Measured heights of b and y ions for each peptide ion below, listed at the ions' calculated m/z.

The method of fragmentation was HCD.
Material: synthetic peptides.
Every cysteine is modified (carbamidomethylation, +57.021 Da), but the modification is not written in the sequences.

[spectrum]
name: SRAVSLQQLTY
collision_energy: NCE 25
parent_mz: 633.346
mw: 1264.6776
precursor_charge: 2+
983.563; 100 "b9" | 870.479; 82 "b8"
283.129; 80 "y2" | 542.809; 76 "b10^2+"
435.743; 50 "b8^2+" | 742.421; 50 "b7"
492.285; 30 "b9^2+" | 182.081; 26 "y1"
614.362; 26 "b6" | 414.246; 20 "b4"
1084.611; 16 "b10" | 371.714; 14 "b7^2+"
396.213; 8 "y3" | 501.278; 8 "b5"
524.271; 7 "y4" | 652.330; 4 "y5"
852.446; 3 "y7" | 244.140; 2 "b2"
307.685; 2 "b6^2+" | 315.178; 2 "b3"
765.414; 2 "y6"

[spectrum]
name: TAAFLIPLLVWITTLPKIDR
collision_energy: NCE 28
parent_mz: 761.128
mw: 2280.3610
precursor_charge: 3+
833.009; 100 "y14^2+" | 889.551; 35 "y15^2+"
244.129; 20 "b3" | 946.093; 19 "y16^2+"
173.092; 18 "b2" | 504.282; 16 "b5"
943.557; 14 "y8" | 391.198; 12 "b4"
1242.720; 12 "y10" | 1019.627; 11 "y17^2+"
628.378; 9 "y5" | 1056.641; 8 "y9"
1055.145; 7 "y18^2+" | 617.366; 6 "b6"
727.940; 6 "y12^2+" | 842.509; 6 "y7"
175.119; 5 "y1" | 671.398; 5 "y11^2+"
1341.789; 5 "y11" | 403.230; 4 "y3"
741.462; 4 "y6" | 290.146; 2 "y2"
621.864; 2 "y10^2+" | 1665.010; 1 "y14"

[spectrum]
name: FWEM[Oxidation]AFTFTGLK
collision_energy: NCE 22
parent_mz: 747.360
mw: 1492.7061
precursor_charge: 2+
1160.566; 100 "y10" | 334.155; 72 "b2"
1031.523; 38 "y9" | 673.826; 35 "y11^2+"
813.451; 32 "y7" | 884.488; 32 "y8"
666.382; 27 "y6" | 580.786; 23 "y10^2+"
463.198; 20 "b3" | 681.270; 16 "b5"
610.233; 14 "b4" | 565.334; 11 "y5"
828.339; 10 "b6" | 317.218; 9 "y3"
147.113; 8 "y1" | 418.266; 8 "y4"
929.386; 5 "b7" | 1347.608; 5 "b11"
1076.455; 3 "b8" | 1177.502; 3 "b9"
260.197; 1 "y2" | 1234.524; 1 "b10"

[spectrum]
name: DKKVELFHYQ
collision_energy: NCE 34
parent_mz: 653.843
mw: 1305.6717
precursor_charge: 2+
147.076; 100 "y1" | 447.199; 88 "y3"
244.129; 83 "b2" | 310.140; 67 "y2"
935.462; 61 "y7" | 600.335; 57 "b5"
836.394; 48 "y6" | 499.277; 38 "b8^2+"
1063.557; 36 "y8" | 532.282; 33 "y8^2+"
594.267; 32 "y4" | 596.330; 31 "y9^2+"
471.293; 26 "b4" | 707.351; 26 "y5"
860.488; 19 "b7" | 372.224; 18 "b3"
997.547; 18 "b8" | 580.809; 10 "b9^2+"
713.419; 6 "b6" | 357.213; 5 "b6^2+"
1160.610; 4 "b9"

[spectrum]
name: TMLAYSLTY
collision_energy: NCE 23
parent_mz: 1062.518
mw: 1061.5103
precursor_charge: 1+
881.444; 100 "b8" | 580.280; 96 "b5"
667.312; 92 "b6" | 417.217; 89 "b4"
780.396; 86 "b7" | 646.308; 59 "y5"
346.180; 34 "b3" | 717.345; 32 "y6"
830.429; 21 "y7" | 283.129; 15 "y2"
483.245; 13 "y4" | 233.095; 8 "b2"
396.213; 7 "y3"

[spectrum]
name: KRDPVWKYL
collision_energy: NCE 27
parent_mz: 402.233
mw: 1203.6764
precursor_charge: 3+
200.619; 100 "b3^2+" | 400.230; 75 "b3"
609.340; 55 "y4" | 403.234; 47 "y6^2+"
805.461; 24 "y6" | 132.102; 23 "y1"
455.767; 21 "b7^2+" | 537.298; 19 "b8^2+"
423.260; 18 "y3" | 298.679; 17 "b5^2+"
782.431; 15 "b6" | 295.165; 11 "y2"
596.352; 10 "b5" | 708.408; 7 "y5"
497.283; 4 "b4" | 249.145; 3 "b4^2+"
538.798; 3 "y8^2+"

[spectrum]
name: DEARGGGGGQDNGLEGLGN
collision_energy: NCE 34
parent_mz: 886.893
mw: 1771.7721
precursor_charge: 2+
586.240; 100 "b13^2+" | 190.082; 83 "y2"
133.061; 32 "y1" | 1000.408; 31 "b11"
1171.472; 25 "b13" | 472.215; 22 "b4"
885.381; 22 "b10" | 360.188; 19 "y4"
303.166; 15 "y3" | 1114.451; 15 "b12"
245.077; 14 "b2" | 489.230; 13 "y5"
643.279; 13 "b7" | 700.301; 12 "b8"
1284.556; 11 "b14" | 757.322; 10 "b9"
529.237; 8 "b5" | 500.708; 7 "b11^2+"
557.729; 6 "b12^2+" | 642.782; 5 "b14^2+"
735.814; 5 "b16^2+" | 1413.599; 5 "b15"
443.194; 4 "b10^2+" | 707.303; 4 "b15^2+"
316.114; 3 "b3" | 379.165; 2 "b9^2+"
659.336; 2 "y7" | 729.340; 2 "y16^2+"
1470.620; 2 "b16" | 602.314; 1 "y6"
773.379; 1 "y8" | 820.867; 1 "b18^2+"

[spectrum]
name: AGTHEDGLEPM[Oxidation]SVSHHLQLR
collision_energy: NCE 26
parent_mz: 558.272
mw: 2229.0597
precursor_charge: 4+
440.900; 100 "y11^3+" | 660.846; 87 "y11^2+"
910.390; 30 "b9" | 781.348; 27 "b8"
538.802; 13 "y9^2+" | 668.263; 12 "b7"
455.699; 11 "b9^2+" | 612.319; 7 "y10^2+"
333.706; 4 "y5^2+" | 529.346; 4 "y4"
445.751; 3 "y7^2+" | 666.405; 3 "y5"
725.367; 3 "y12^2+" | 391.177; 2 "b8^2+"
416.262; 2 "y3" | 495.286; 2 "y8^2+"
496.215; 2 "b5" | 504.225; 2 "b10^2+"
611.242; 2 "b6" | 890.495; 2 "y7"
175.119; 1 "y1" | 1076.596; 1 "y9"

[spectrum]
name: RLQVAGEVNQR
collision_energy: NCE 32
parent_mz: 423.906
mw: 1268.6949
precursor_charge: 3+
398.251; 100 "b3" | 702.353; 87 "y6"
497.319; 86 "b4" | 417.220; 60 "y3"
516.289; 56 "y4" | 754.421; 27 "b7"
625.378; 25 "b6" | 568.357; 19 "b5"
773.390; 19 "y7" | 270.192; 18 "b2"
175.119; 16 "y1" | 645.331; 13 "y5"
303.178; 11 "y2" | 199.629; 10 "b3^2+"
258.648; 2 "y4^2+" | 284.682; 2 "b5^2+"
249.163; 1 "b4^2+" | 872.458; 1 "y8"